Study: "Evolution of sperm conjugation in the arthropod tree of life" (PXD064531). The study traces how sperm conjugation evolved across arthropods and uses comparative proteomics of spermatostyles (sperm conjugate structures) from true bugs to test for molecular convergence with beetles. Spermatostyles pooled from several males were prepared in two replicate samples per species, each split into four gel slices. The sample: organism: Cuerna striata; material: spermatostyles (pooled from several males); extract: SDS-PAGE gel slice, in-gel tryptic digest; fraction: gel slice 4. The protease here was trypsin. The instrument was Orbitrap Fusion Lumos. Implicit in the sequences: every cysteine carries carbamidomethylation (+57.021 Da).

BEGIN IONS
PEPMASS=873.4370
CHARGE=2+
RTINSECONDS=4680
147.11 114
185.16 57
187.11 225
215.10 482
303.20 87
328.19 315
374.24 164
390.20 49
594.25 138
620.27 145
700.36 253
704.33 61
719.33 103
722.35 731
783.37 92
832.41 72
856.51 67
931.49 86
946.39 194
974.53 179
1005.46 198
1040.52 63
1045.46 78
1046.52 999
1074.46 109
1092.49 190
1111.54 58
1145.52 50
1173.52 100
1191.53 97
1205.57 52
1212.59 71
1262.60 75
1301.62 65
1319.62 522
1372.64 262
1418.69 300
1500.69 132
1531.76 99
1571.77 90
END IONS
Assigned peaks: 147.11 (y1 +K); 303.20 (y3 +GV); 374.24 (y4 +A); 700.36 (y7 +PND); 1005.46 (y10 +PAD[+21.9819]); 1092.49 (y11 +S); 1205.57 (y12 +L); 1262.60 (y13 +G); 1319.62 (y14 +G); 1418.69 (y15 +V); 1531.76 (y16 +L); 215.10 (b2 +DV); 328.19 (b3 +L); 1046.52 (b11); 1372.64 (b14 +PND); 1500.69 (b16 +AG); 1301.62 (y14-H2O); 187.11 (a2)
ID: DVLVGGLSPADPNDAGVK + a sodium ion in place of a proton (+21.982 Da) (site open)
How sure: 0.90